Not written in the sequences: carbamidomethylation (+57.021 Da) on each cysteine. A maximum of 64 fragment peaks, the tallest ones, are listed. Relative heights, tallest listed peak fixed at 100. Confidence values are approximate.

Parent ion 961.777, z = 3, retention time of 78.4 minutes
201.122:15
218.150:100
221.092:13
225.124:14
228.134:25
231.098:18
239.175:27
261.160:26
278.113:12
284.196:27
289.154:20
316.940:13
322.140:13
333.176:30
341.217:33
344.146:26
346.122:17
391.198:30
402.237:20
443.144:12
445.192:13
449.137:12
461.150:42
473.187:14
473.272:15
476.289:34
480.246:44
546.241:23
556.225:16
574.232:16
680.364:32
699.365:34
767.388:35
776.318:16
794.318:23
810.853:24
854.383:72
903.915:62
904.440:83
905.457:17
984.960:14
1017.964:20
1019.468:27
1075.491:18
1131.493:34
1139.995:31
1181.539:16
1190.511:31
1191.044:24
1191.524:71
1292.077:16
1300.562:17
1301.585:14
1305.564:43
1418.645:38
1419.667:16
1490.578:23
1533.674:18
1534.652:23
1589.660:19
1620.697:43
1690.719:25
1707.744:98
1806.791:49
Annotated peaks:
218.150	y2+ +AK
333.176	y3+ +D
480.246	y4+ +F
680.364	y6+ +SI
767.388	y7+ +S
904.440	y8+ +H
1019.468	y9+ +D
1191.524	y11+ +GD
1305.564	y12+ +N
1418.645	y13+ +L
1533.674	y14+ +D
1620.697	y15+ +S
810.853	y15++
1707.744	y16+ +S
854.383	y16++
1806.791	y17+ +V
903.915	y17++
1017.964	y19++ +DI
1075.491	y20++ +D
1139.995	y21++ +E
1190.511	y22++ +T
1300.562	y24++ +GY
284.196	b3+ +GIL
341.217	b4+ +G
201.122	y2-NH3+
1690.719	y16-NH3+
1131.493	y21-NH3++
1181.539	y22-H2O++
1292.077	y24-NH3++
221.092	int. GY
228.134	int. LN
231.098	int. TE
261.160	int. IF
322.140	int. GYT
344.146	int. DDI
346.122	int. TED
461.150	int. TEDD
473.187	int. EDDI
Sequence: GILGYTEDDIVSSDLNGDDHSSIFDAK
Estimated confidence: firm
Other possibilities: none in contention
PTMs: none
Calculated mass: 2882.3094 Da
Share of listed intensity explained: 73%
Bonds covered: 20 of 26
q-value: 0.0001
Protein: Glyceraldehyde-3-phosphate dehydrogenase (ASPBRDRAFT_196232, A0A1L9UKG1)
Organism: Aspergillus brasiliensis
Stretches of unproven order: G1-L3, D9-I10, G17-D18, S22-I23, A26-K27

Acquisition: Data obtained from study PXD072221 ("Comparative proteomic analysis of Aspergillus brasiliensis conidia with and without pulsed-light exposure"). The sample analysed here came from Aspergillus brasiliensis CBS 101740. Experimental condition: strain: CBS 101740; material: conidia; treatment: pulsed light; dose: 1.24 J/cm2. The protein sample was treated with trypsin for digestion. The peptides were measured on Q Exactive HF.